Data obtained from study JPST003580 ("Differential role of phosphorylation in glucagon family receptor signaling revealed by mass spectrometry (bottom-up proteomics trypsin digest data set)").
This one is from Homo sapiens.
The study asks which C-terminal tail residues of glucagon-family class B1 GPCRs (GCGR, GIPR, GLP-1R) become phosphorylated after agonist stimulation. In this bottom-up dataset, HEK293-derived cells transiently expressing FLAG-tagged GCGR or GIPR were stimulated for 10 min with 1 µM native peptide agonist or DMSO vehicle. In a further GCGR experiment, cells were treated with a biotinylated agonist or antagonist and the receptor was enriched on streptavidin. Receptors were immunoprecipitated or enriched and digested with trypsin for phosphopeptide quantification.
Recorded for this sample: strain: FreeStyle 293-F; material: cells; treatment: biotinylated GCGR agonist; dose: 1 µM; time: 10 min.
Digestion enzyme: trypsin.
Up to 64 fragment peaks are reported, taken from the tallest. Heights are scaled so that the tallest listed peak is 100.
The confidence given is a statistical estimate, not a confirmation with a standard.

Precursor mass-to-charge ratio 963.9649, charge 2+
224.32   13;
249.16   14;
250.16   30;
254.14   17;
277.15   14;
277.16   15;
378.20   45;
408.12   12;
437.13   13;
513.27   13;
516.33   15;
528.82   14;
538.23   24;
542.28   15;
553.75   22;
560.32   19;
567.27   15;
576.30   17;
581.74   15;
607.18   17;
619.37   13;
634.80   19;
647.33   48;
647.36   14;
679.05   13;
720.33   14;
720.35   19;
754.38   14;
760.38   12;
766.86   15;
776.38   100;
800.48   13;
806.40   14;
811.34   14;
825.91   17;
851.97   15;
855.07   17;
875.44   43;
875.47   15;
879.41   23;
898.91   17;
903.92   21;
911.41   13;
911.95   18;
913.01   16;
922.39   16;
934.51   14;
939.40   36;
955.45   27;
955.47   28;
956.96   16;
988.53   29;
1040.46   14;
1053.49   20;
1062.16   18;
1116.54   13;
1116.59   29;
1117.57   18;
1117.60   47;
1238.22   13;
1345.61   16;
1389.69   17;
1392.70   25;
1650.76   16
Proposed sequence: IYTC(cam)C(cam)IQLVESGDLQK
Probability: 99%
Formula: C82H135N21O28S2 | Theoretical neutral mass: 1925.9227 Da | Mass error: -3.9 ppm | Backbone bonds with an ion: 8 of 15 | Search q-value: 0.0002 | Source protein: Fanconi anemia group I protein (FANCI, Q9NVI1) | Residues whose order the peaks leave open: I1-Y2, C5-I6, S11-K16
Annotated peaks:
224.32   13 "n/a";
249.16   14 "a2";
250.16   30 "n/a";
254.14   17 "n/a";
277.15   14 "n/a";
277.16   15 "b2";
378.20   45 "b3";
408.12   12 "n/a";
437.13   13 "n/a";
513.27   13 "n/a";
516.33   15 "n/a";
528.82   14 "n/a";
538.23   24 "b4";
542.28   15 "y5-H2O";
553.75   22 "n/a";
560.32   19 "n/a";
567.27   15 "n/a";
576.30   17 "n/a";
581.74   15 "n/a";
607.18   17 "n/a";
619.37   13 "n/a";
634.80   19 "n/a";
647.33   48 "y6";
647.36   14 "n/a";
679.05   13 "n/a";
720.33   14 "n/a";
720.35   19 "n/a";
754.38   14 "n/a";
760.38   12 "n/a";
766.86   15 "y13-NH3++";
776.38   100 "y7";
800.48   13 "n/a";
806.40   14 "n/a";
811.34   14 "b6";
825.91   17 "n/a";
851.97   15 "n/a";
855.07   17 "n/a";
875.44   43 "y8";
875.47   15 "n/a";
879.41   23 "n/a";
898.91   17 "y15-NH3++";
903.92   21 "n/a";
911.41   13 "a7";
911.95   18 "n/a";
913.01   16 "n/a";
922.39   16 "b7-NH3";
934.51   14 "n/a";
939.40   36 "b7";
955.45   27 "precursor-NH3++";
955.47   28 "n/a";
956.96   16 "n/a";
988.53   29 "y9";
1040.46   14 "n/a";
1053.49   20 "n/a";
1062.16   18 "n/a";
1116.54   13 "n/a";
1116.59   29 "y10";
1117.57   18 "n/a";
1117.60   47 "n/a";
1238.22   13 "n/a";
1345.61   16 "n/a";
1389.69   17 "y12";
1392.70   25 "n/a";
1650.76   16 "y14"